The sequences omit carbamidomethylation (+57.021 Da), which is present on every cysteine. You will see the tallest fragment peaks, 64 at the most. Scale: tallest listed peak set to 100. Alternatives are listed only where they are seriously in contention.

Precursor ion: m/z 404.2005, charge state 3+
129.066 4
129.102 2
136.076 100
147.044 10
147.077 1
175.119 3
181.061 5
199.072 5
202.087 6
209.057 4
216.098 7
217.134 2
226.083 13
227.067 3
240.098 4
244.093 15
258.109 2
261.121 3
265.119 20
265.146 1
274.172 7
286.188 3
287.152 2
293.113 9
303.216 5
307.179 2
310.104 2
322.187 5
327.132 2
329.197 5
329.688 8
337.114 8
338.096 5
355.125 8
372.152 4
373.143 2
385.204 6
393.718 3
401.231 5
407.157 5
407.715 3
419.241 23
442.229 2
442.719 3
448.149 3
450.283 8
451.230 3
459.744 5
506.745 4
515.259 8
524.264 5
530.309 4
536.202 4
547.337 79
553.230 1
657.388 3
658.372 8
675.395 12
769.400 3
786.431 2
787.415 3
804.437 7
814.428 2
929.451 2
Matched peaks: {"303.216": "y2", "450.283": "y3", "547.337": "y4", "274.172": "y4^2+", "675.395": "y5", "804.437": "y6", "459.744": "y7^2+", "524.264": "y8^2+", "293.113": "b2", "407.157": "b3", "536.202": "b4", "129.102": "y1-H2O", "286.188": "y2-NH3", "217.134": "y3-NH3^2+", "530.309": "y4-NH3", "658.372": "y5-NH3", "329.688": "y5-NH3^2+", "786.431": "y6-H2O", "787.415": "y6-NH3", "393.718": "y6-H2O^2+", "451.230": "y7-NH3^2+", "515.259": "y8-H2O^2+", "265.119": "a2", "216.098": "int(EN-CO)", "226.083": "int(EN-H2O)", "240.098": "int(EQ-H2O)", "244.093": "int(EN)", "258.109": "int(EQ)", "372.152": "int(NEQ)", "401.231": "int(PFR)", "136.076": "Imm-Y"}
Top candidate: YENEQPFRK
Certainty: very high
Modified residues: none | Chemical formula: C54H79N15O17 | Calculated monoisotopic mass: 1209.5778 Da | Precursor mass error: +1.5 ppm | Bonds covered: 7 of 8 | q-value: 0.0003 | From protein: Phakinin (BFSP2, Q13515) | Protein positions: 192-200 | Species: Homo sapiens | Order not shown by the fragments: R8-K9

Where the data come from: The sample was taken from Homo sapiens. Conditions of this sample: material: lens fiber cells; extract: urea-insoluble fraction. For digestion, trypsin was used. Measured on Q Exactive (HCD).